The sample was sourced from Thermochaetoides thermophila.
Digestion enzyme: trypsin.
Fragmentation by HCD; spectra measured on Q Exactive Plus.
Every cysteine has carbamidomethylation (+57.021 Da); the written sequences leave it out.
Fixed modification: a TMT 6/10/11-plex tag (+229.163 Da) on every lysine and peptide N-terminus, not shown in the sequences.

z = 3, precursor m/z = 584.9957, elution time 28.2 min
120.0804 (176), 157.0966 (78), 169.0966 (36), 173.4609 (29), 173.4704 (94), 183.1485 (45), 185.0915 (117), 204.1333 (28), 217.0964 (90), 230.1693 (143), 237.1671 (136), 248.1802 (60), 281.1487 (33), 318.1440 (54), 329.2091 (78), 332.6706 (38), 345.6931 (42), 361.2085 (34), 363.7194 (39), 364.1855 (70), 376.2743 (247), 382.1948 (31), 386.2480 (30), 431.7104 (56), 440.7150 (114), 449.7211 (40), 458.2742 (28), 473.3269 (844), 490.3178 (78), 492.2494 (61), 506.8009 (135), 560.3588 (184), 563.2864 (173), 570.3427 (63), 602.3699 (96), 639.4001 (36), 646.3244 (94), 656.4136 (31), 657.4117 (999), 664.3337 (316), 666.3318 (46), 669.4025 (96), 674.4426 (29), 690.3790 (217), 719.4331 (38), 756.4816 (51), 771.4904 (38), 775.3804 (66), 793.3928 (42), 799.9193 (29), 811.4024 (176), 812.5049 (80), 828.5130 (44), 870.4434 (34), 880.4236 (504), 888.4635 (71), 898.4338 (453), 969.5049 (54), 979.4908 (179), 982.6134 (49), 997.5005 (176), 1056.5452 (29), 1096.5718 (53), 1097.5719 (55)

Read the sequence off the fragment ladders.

Precursor m/z 584.9957, charge 3+, neutral mass 1751.965 Da.

The y ladder begins at 19.018 (water plus a proton) and is read from the C-terminus:
y1 376.2743: +357.2565 = K(+229.16)
y2 473.3269: +97.0526 = P
y3 560.3588: +87.0319 = S
y4 657.4117: +97.0529 = P
y5 756.4816: +99.0699 = V
From the last y ion to the whole peptide (MH+): 996.49 = unidentified residues

Series: b; read from: N-terminus; start: a proton (1.007):
b1 361.2085: +360.2012 = M with the terminal +229.16
b2 492.2494: +131.0409 = M
b3 563.2864: +71.0370 = A
b4 664.3337: +101.0473 = T
b5 811.4024: +147.0687 = F
b6 898.4338: +87.0314 = S
b7 997.5005: +99.0667 = V
b8 1096.5718: +99.0713 = V

The matched peptide reads MMATFSVVPSPK and has a calculated mass of 1751.972 Da.

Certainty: almost certain, 99%
Ions assigned: 120.0804 immonium F; 157.0966 int. PS-CO; 185.0915 int. PS; 230.1693 cleaved tag; 237.1671 y_2²⁺; 329.2091 y_4²⁺; 361.2085 b_1; 376.2743 y_1; 473.3269 y_2; 492.2494 b_2; 560.3588 y_3; 563.2864 b_3; 639.4001 y_4-H2O; 646.3244 b_4-H2O; 657.4117 y_4; 664.3337 b_4; 756.4816 y_5; 793.3928 b_5-H2O; 811.4024 b_5; 870.4434 a_6; 880.4236 b_6-H2O; 898.4338 b_6; 969.5049 a_7; 979.4908 b_7-H2O; 997.5005 b_7; 1096.5718 b_8; 1097.5719 b_8 isotope
Another precursor seems to contribute: TAVTPLLGPLANK, 3+, precursor 585.04. Ions: 490.3178 y_2; 602.3699 b_4; 674.4426 y_4; 771.4904 y_5; 812.5049 b_6; 828.5130 y_6; 982.6134 b_8